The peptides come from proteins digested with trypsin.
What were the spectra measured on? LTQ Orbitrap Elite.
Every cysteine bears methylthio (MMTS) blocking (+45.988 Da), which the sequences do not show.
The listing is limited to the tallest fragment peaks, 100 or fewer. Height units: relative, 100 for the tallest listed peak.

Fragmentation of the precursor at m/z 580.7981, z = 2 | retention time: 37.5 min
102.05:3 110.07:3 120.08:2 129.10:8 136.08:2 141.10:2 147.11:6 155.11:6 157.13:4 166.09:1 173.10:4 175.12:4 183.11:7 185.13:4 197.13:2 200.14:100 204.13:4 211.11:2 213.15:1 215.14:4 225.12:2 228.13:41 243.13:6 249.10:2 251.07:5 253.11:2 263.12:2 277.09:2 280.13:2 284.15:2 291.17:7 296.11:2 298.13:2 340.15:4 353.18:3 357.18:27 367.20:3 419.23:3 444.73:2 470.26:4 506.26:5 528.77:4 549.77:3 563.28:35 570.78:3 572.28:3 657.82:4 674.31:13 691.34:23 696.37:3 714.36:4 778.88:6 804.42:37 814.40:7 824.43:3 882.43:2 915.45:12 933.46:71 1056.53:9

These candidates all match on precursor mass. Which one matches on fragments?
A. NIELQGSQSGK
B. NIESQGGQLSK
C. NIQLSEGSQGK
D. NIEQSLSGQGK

A, i.e. NIELQGSQSGK.

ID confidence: 99%
Annotated peaks: 102.05 [imm E], 147.11 [y1], 200.14 [a2], 211.11 [b2-NH3], 215.14 [internal-IE-CO], 225.12 [internal-IE-H2O], 228.13 [b2], 243.13 [internal-IE], 291.17 [y3], 340.15 [b3-NH3], 357.18 [b3], 419.23 [y4], 470.26 [b4], 506.26 [y5], 563.28 [y6], 572.28 [precursor-NH3++], 674.31 [y7-NH3], 691.34 [y7], 804.42 [y8], 915.45 [y9-H2O], 933.46 [y9]